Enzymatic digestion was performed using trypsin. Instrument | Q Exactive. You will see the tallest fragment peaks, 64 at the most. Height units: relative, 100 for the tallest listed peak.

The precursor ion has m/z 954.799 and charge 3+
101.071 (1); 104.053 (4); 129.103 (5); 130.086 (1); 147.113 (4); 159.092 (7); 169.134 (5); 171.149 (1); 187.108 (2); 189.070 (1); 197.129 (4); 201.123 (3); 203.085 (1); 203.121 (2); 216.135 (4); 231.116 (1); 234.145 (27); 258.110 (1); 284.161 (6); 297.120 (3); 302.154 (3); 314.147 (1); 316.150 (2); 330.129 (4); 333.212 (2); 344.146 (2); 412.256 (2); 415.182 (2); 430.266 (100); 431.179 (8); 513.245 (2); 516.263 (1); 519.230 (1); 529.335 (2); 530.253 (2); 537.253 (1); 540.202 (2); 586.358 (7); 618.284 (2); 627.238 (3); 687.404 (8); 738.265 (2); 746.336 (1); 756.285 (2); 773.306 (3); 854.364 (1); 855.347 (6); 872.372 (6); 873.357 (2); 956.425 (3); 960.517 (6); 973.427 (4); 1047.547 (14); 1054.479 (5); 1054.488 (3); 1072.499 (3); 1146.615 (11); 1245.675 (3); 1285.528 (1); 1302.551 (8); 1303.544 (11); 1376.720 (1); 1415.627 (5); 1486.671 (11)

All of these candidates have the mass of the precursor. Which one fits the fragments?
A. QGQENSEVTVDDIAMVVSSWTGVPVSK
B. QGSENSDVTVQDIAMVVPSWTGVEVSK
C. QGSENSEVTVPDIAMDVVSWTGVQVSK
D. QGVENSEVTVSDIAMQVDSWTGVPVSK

Answer: A

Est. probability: 99%
Peak annotations: 147.113 [y1 +K] | 234.145 [y2 +S] | 333.212 [y3 +V] | 430.266 [y4 +P] | 529.335 [y5 +V] | 586.358 [y6 +G] | 687.404 [y7 +T] | 960.517 [y9 +SW] | 1047.547 [y10 +S] | 1146.615 [y11 +V] | 1245.675 [y12 +V] | 1376.720 [y13 +M] | 314.147 [b3 +QGQ] | 773.306 [b7] | 872.372 [b8 +V] | 973.427 [b9 +T] | 1072.499 [b10 +V] | 1302.551 [b12 +DD] | 1415.627 [b13 +I] | 1486.671 [b14 +A] | 129.103 [y1-18] | 130.086 [y1-17] | 216.135 [y2-18] | 412.256 [y4-18] | 297.120 [b3-17] | 540.202 [b5-17] | 627.238 [b6-17] | 756.285 [b7-17] | 854.364 [b8-18] | 855.347 [b8-17] | 1054.479 [b10-18] | 1285.528 [b12-17] | 101.071 [a1] | 169.134 [internal VP-28] | 187.108 [internal VS] | 197.129 [internal VP] | 201.123 [internal VT] | 203.085 [internal AM] | 203.121 [internal MV-28] | 231.116 [internal MV] | 258.110 [internal QE] | 284.161 [internal PVS] | 302.154 [internal AMV] | 316.150 [internal SEV] | 330.129 [internal VDD] | 344.146 [internal DDI] | 415.182 [internal DDIA] | 431.179 [internal TVDD] | 104.053 [immonium M] | 159.092 [immonium W] | 1303.544 [b12+i]